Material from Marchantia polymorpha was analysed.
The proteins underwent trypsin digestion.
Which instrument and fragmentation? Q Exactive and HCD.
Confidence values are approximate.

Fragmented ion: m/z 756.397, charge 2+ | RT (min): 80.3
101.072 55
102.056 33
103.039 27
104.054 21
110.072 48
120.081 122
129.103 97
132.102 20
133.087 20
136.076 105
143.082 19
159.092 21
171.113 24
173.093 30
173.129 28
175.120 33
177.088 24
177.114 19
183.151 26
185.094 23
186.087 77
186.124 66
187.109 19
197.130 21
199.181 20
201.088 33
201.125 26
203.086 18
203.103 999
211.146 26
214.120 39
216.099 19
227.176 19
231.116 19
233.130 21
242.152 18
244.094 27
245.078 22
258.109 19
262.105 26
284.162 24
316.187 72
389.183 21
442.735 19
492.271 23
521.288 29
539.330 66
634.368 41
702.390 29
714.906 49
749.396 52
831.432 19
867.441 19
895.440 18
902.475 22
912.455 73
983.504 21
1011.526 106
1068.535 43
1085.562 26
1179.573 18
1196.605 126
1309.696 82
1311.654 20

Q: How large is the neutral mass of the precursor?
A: Subtract 1.00728 from the m/z and multiply the result by 2: 1510.779 Da.

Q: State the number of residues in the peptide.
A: 14 amino acid residues.

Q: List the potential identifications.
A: NVGLHLDYVGQLPS
Certainty: almost certain, 99%

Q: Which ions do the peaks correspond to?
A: 203.10 -> y2+, 316.19 -> y3+, 214.12 -> b2+, 521.29 -> b5+, 634.37 -> b6+, 749.40 -> b7+, 912.46 -> b8+, 1011.53 -> b9+, 1068.54 -> b10+, 1196.61 -> b11+, 1309.70 -> b12+, 185.09 -> y2-H2O+, 895.44 -> b8-NH3+, 1179.57 -> b11-NH3+, 186.12 -> a2+, 171.11 -> int(GL), 183.15 -> int(LP-CO), 186.09 -> int(GQ), 211.15 -> int(LP), 242.15 -> int(QL), 101.07 -> imm. Q, 110.07 -> imm. H, 136.08 -> imm. Y

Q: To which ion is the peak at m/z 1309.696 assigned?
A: m/z 1309.696, ion b12+, the first 12 residues (NVGLHLDYVGQL), charge 1+.

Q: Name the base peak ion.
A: mz=203.103; ion=y2+; description=the last 2 residues (PS), charge 1+

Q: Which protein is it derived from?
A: Uncharacterized protein (AXG93_1626s1070, A0A176W7N7), residues 41 to 54.

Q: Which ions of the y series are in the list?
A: y2 and y3.